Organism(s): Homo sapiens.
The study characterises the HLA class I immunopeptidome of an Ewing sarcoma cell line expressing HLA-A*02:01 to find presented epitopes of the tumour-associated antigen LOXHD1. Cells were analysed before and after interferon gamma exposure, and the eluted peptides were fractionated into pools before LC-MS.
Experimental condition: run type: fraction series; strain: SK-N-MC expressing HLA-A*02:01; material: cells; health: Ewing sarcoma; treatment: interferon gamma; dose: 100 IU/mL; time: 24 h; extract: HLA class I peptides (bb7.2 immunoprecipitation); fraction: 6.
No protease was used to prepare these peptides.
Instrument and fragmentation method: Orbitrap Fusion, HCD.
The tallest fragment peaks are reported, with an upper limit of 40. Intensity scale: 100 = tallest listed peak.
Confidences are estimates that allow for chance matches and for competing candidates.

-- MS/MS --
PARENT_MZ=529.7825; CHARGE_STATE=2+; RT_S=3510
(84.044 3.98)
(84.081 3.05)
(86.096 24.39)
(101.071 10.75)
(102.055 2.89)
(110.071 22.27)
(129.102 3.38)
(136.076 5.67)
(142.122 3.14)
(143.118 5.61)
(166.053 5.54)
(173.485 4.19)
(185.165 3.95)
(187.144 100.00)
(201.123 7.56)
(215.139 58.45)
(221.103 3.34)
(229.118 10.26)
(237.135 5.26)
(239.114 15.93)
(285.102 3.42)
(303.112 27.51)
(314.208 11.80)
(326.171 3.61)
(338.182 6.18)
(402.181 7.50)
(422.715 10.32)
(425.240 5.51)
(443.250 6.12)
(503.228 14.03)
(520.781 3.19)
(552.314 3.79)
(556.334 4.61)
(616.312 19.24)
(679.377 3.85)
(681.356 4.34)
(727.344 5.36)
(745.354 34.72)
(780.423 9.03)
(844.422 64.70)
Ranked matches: {"TLVELTVHM[+15.9949]": "firm, 99%"}
PTMs: oxidation on M9
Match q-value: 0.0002
Neutral mass: 1057.550 Da
Order taken from the database: T1-L2
Explained peaks: 187.144 a_2, 844.422 y_7, 215.139 b_2, 745.354 y_6, 303.112 y_2, 86.096 imm(L/I), 110.071 imm(H), 616.312 y_5, 239.114 y_2-CH4SO, 503.228 y_4, 314.208 b_3, 422.715 y_7²⁺, 229.118 VE internal, 780.423 y_7-CH4SO, 201.123 TV internal, 402.181 y_3, 338.182 y_3-CH4SO, 443.250 b_4, 166.053 y_1, 425.240 b_4-H2O, 727.344 y_6-H2O, 237.135 VH internal, 556.334 b_5, 681.356 y_6-CH4SO, 84.044 imm(E-H2O), 552.314 y_5-CH4SO, 285.102 y_2-H2O, 520.781 parent-H2O²⁺, 102.055 imm(E)